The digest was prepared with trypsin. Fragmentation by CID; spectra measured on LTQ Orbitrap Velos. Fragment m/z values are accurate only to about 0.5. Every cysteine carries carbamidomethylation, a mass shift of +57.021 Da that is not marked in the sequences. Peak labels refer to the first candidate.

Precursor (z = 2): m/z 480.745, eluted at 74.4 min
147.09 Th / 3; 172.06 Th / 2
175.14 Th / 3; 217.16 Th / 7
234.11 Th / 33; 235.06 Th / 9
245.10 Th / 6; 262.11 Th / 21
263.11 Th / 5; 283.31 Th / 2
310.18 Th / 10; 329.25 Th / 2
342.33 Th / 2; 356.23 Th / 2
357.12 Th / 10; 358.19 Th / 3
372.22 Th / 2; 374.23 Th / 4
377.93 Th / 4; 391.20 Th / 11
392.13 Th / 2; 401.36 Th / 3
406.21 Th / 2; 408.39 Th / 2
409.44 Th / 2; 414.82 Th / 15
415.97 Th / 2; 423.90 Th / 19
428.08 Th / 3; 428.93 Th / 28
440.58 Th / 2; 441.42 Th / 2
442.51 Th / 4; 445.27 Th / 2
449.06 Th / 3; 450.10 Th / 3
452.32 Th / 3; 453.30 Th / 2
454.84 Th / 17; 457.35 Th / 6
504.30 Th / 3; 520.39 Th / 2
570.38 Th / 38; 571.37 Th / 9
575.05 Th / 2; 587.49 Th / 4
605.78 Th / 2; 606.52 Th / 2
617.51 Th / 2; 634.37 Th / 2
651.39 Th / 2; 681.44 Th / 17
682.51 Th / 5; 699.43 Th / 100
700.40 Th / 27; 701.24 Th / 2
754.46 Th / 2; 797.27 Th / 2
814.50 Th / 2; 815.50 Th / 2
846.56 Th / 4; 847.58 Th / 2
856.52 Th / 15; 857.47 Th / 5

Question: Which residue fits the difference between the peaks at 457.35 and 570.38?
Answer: Subtraction gives 113.03, which matches the residue mass of leucine or isoleucine (L/I) (113.08).

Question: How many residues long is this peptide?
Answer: Peptide length = 7 residues.

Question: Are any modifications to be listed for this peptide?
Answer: No, there is none to report.

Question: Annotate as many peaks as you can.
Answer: y1 at 147.09, y2 at 310.18, y3 at 457.35, y4 at 570.38, y5 at 699.43, y6 at 846.56, y6(2+) at 423.90, b2 at 262.11, b3 at 391.20, b4 at 504.30, b5 at 651.39, b6 at 814.50, y5-H2O at 681.44, y6-H2O(2+) at 414.82, b2-NH3 at 245.10, b3-NH3 at 374.23, b5-NH3 at 634.37, a2 at 234.11, b3+i at 392.13, y4+i at 571.37, y5-H2O+i at 682.51, y5+i at 700.40, y6+i at 847.58

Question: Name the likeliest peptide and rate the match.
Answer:
#1 NFEIFYK (0.99)

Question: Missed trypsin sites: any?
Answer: Zero missed sites.

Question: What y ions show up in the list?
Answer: y1, y2, y3, y4, y5 and y6.